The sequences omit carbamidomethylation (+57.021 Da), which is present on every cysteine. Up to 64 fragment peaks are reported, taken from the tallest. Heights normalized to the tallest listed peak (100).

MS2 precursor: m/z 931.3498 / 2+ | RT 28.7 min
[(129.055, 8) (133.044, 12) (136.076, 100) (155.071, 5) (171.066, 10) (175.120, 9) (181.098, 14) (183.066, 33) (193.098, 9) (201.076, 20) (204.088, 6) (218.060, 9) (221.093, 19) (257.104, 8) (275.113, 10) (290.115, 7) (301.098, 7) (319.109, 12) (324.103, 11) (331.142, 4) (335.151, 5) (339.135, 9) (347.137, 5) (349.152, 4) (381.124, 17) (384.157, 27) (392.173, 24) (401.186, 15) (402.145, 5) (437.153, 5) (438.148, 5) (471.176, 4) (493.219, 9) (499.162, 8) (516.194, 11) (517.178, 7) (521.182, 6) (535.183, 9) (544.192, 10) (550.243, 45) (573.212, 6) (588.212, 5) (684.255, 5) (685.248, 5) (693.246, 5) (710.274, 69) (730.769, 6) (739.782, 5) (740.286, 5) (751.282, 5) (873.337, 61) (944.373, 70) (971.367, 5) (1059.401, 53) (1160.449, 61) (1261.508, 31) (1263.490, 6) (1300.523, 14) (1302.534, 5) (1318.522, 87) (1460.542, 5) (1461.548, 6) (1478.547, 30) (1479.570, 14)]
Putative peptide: YGYCGTTDAYCGTGCR
Est. probability: 99%
Molecular formula: C75H108N22O28S3
Calculated mass: 1860.6866 Da
Share of listed intensity explained: 76%
Backbone bonds with an ion: 14 of 15
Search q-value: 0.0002
From protein: Endochitinase At2g43620 (At2g43620, O22841)
Location: 45-60
Neutral mass: 1860.685 Da
Peaks accounted for:
mz,ion
136.076,Y immonium
1318.522,y12
944.373,y8
710.274,y6
873.337,y7
1160.449,y10
1059.401,y9
550.243,y5
1261.508,y11
1478.547,y13
384.157,b3
392.173,y3
221.093,b2
381.124,int(GYC)
319.109,int(CGT)
133.044,C(cam) immonium
516.194,a4
324.103,int(YC)
544.192,b4
193.098,a2
493.219,y4
175.120,y1
218.060,int(CG)
301.098,int(CGT-H2O)
1461.548,y13-H2O isotope
730.769,y13-H2O++
693.246,y6-NH3
740.286,y13++ isotope
739.782,y13++
438.148,int(GYCG)
335.151,y2
971.367,b9-H2O
1460.542,y13-H2O

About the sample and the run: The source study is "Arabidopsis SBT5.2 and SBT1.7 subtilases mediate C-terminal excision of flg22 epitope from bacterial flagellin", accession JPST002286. Proteolytic enzyme: trypsin. Fragmentation was carried out by HCD, with Q Exactive as the instrument.